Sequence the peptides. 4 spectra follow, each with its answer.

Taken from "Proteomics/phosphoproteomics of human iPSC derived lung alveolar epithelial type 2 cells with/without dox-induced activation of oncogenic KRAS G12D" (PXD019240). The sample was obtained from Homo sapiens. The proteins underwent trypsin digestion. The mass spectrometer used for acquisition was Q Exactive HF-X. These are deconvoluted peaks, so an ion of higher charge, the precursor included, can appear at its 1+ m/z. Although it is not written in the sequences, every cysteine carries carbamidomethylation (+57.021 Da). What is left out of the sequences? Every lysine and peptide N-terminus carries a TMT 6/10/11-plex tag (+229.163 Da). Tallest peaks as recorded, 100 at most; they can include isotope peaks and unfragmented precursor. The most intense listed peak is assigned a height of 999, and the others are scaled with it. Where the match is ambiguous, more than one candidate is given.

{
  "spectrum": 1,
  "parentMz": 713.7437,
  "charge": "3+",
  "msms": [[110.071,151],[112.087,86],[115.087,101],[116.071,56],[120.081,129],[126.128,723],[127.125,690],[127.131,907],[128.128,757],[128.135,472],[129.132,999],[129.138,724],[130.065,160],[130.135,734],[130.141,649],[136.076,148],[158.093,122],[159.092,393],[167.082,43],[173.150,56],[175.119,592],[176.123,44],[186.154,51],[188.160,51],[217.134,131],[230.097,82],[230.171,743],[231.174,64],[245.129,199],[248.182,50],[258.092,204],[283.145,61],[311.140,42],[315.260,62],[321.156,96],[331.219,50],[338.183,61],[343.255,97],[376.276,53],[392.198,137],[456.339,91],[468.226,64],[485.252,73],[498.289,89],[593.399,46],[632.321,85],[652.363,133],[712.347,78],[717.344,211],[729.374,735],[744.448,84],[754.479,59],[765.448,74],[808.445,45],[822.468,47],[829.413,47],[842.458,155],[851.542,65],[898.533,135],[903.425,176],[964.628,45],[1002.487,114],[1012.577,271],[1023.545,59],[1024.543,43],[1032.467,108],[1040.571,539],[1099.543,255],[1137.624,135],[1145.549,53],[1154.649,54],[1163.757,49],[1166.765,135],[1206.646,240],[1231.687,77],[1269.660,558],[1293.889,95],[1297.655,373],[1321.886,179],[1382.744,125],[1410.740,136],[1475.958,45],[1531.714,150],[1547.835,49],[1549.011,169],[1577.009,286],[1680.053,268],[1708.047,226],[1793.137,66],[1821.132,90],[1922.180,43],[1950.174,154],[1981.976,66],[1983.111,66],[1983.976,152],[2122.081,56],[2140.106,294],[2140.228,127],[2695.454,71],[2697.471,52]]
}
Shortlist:
#1 LLHSLDQAKEELER, very likely
Peaks accounted for:
175.12  y1
1231.69  y8
343.26  b1
456.34  b2
593.40  b3
158.09  y1-NH3
315.26  a1
110.07  H immonium
112.09  R-NH3 immonium
230.17  tag ion
126.13  reporter
127.13  reporter
127.13  reporter
128.13  reporter
128.14  reporter
129.13  reporter
129.14  reporter
130.14  reporter
130.14  reporter
176.12  y1 isotope
231.17  tag ion isotope

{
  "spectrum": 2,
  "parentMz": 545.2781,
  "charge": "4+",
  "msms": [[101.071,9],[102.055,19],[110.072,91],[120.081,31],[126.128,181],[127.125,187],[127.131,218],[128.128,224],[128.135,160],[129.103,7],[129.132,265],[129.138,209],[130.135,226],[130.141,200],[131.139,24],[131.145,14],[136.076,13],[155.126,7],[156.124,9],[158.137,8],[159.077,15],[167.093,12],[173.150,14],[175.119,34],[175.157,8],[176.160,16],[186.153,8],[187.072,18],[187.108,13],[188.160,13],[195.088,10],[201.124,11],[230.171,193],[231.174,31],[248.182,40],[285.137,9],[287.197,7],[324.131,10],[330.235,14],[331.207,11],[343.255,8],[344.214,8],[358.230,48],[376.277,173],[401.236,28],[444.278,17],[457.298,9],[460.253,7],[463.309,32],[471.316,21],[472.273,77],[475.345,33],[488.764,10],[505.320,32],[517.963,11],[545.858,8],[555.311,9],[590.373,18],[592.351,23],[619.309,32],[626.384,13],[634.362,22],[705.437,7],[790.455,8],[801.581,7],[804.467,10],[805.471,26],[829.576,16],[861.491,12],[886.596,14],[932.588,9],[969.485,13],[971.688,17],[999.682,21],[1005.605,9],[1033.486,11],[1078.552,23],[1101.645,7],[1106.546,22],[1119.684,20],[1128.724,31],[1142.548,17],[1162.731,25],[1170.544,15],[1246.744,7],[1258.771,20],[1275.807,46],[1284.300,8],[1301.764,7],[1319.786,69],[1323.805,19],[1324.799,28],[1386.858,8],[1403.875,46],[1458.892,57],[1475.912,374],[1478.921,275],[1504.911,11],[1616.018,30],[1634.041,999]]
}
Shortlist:
#1 GNAM(ox)VEEGHFAAEDVK, near certain
Peaks accounted for:
376.28  y1
475.35  y2
590.37  y3
790.46  y5
861.49  y6
401.24  b2
472.27  b3
619.31  b4
1033.49  b8
1170.54  b9
555.31  b4-CH4SO
969.49  b8-CH4SO
1106.55  b9-CH4SO
444.28  a3
1142.55  a9
102.06  E immonium
110.07  H immonium
120.08  F immonium
230.17  tag ion
126.13  reporter
127.13  reporter
127.13  reporter
128.13  reporter
128.14  reporter
129.13  reporter
129.14  reporter
130.14  reporter
130.14  reporter
131.14  reporter
131.15  reporter
231.17  tag ion isotope

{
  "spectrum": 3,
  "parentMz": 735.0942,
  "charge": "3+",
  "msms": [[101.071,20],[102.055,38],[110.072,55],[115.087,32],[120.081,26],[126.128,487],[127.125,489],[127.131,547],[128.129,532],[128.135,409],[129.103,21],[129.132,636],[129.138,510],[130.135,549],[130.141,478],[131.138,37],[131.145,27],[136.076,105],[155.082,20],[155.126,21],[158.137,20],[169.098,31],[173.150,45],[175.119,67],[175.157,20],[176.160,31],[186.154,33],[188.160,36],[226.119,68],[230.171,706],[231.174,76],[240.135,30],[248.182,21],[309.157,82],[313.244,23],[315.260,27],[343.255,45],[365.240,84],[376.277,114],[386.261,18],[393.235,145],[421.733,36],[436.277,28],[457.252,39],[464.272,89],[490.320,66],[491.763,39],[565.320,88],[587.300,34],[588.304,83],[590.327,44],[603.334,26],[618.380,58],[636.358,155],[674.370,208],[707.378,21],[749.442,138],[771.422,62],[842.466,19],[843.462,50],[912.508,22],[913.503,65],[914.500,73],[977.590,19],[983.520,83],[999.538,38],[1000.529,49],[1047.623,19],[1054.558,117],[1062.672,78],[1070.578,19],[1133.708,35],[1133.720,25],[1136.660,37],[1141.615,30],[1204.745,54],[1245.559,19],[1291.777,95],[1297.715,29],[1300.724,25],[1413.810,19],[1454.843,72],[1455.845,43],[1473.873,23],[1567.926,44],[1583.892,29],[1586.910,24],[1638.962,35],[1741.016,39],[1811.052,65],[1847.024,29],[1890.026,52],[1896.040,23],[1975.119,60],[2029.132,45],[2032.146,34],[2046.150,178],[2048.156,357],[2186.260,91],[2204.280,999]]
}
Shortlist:
#1 YATALYSAASKQNK, near certain
Peaks accounted for:
376.28  y1
490.32  y2
618.38  y3
1062.67  y5
1133.71  y6
1204.75  y7
1291.78  y8
1454.84  y9
1567.93  y10
1638.96  y11
1811.05  y13
393.24  b1
464.27  b2
565.32  b3
636.36  b4
749.44  b5
912.51  b6
999.54  b7
1070.58  b8
1141.62  b9
914.50  b13++
365.24  a1
436.28  a2
101.07  Q immonium
136.08  Y immonium
230.17  tag ion
126.13  reporter
127.13  reporter
127.13  reporter
128.13  reporter
128.14  reporter
129.13  reporter
129.14  reporter
130.14  reporter
130.14  reporter
131.14  reporter
131.15  reporter
231.17  tag ion isotope
1455.85  y9 isotope

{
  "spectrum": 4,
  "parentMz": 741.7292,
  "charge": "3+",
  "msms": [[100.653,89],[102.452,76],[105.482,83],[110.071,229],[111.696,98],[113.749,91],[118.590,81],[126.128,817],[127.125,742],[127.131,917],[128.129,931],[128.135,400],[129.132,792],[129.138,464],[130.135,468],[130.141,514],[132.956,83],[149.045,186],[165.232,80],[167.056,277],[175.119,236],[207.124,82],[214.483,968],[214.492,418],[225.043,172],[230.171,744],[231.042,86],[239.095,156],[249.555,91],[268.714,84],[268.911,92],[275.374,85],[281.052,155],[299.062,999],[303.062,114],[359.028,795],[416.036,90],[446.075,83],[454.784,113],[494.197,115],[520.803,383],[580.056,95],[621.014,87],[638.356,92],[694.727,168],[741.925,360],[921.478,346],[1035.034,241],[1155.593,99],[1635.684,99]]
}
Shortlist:
#1 KYGTCPHGGYGLGLER, very likely
Peaks accounted for:
175.12  y1
921.48  y9
1155.59  y11
454.78  b4++
110.07  H immonium
230.17  tag ion
126.13  reporter
127.13  reporter
127.13  reporter
128.13  reporter
128.14  reporter
129.13  reporter
129.14  reporter
130.14  reporter
130.14  reporter